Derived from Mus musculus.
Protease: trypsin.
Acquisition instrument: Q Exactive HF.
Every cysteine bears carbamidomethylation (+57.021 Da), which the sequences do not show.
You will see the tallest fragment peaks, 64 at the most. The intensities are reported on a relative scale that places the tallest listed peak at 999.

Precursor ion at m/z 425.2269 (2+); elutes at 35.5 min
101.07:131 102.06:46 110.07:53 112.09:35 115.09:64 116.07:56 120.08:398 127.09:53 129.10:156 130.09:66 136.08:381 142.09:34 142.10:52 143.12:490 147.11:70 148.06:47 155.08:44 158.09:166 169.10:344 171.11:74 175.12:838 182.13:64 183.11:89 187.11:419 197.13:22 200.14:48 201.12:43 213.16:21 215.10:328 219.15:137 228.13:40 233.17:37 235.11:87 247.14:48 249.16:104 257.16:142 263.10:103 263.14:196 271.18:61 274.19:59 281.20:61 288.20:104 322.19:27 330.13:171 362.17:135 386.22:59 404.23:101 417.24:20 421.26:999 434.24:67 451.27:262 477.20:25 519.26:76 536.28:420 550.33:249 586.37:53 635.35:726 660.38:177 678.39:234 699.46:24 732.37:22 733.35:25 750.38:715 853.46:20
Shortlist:
  VDVDFVR (firm, 99%)
Chemical formula: C38H60N10O12 | Error: +0.0 ppm | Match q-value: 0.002 | Precursor neutral mass: 848.439 Da | Peptide ends: one end was not made by the enzyme | Order not fixed by the main ion series: none
Matched peaks: {"y1 +R": 175.12, "y2 +V": 274.19, "y3 +F": 421.26, "y4 +D": 536.28, "y5 +V": 635.35, "y6 +D": 750.38, "b2 +VD": 215.10, "y1-NH3": 158.09, "y2-NH3": 257.16, "y3-NH3": 404.23, "y4-NH3": 519.26, "y6-H2O": 732.37, "y6-NH3": 733.35, "a2": 187.11, "int. FV-CO": 219.15, "int. DF-CO": 235.11, "int. FV": 247.14, "int. DF": 263.10, "int. DVD": 330.13, "int. VDF": 362.17, "int. DVDF": 477.20, "immonium R-NH3": 112.09, "immonium F": 120.08}